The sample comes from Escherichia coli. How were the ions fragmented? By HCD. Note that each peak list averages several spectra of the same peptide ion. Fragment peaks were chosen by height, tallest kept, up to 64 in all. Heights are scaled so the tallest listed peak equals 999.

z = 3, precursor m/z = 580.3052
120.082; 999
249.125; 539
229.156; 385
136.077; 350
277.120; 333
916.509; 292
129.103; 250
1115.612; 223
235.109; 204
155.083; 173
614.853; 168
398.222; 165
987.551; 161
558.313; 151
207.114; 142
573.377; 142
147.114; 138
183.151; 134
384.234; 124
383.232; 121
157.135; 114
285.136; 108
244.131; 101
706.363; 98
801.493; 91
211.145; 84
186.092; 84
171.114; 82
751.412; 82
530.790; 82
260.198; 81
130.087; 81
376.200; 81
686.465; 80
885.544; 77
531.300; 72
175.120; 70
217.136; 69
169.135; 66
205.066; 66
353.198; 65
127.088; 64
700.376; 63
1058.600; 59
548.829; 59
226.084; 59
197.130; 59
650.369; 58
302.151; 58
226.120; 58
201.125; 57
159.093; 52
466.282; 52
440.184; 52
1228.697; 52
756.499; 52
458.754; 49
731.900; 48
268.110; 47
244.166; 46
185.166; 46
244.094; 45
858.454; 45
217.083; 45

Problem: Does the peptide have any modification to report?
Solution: Modifications to report: none.

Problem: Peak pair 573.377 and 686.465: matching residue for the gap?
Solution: Delta = 113.088; match: leucine or isoleucine (L/I) (residue mass 113.084).

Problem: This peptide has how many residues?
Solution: Residue count: 16.

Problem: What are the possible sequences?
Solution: FEYALGAADDIANKIK, secure, 99%

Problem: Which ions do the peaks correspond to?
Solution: 120.082: imm F, 129.103: y1-18, 130.087: y1-17, 136.077: imm Y, 147.114: y1, 171.114: LG internal, 186.092: AN internal, 207.114: YA-28 internal, 235.109: YA internal, 249.125: a2, 260.198: y2, 277.120: b2, 440.184: b3, 458.754: y8(2+), 558.313: y11(2+), 573.377: y5, 614.853: y12(2+), 650.369: y13(2+), 686.465: y6, 731.900: y14(2+), 801.493: y7, 916.509: y8, 987.551: y9, 1058.600: y10, 1115.612: y11, 1228.697: y12

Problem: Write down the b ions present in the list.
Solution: b2 and b3.

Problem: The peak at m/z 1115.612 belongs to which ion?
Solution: m/z 1115.612: y11, the last 11 residues (GAADDIANKIK), charge 1+.

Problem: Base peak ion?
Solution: You are looking at imm F at m/z 120.082, which corresponds to the immonium ion of phenylalanine.

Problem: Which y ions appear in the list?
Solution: y1, y2, y5, y6, y7, y8, y9, y10, y11, y12, y13 and y14.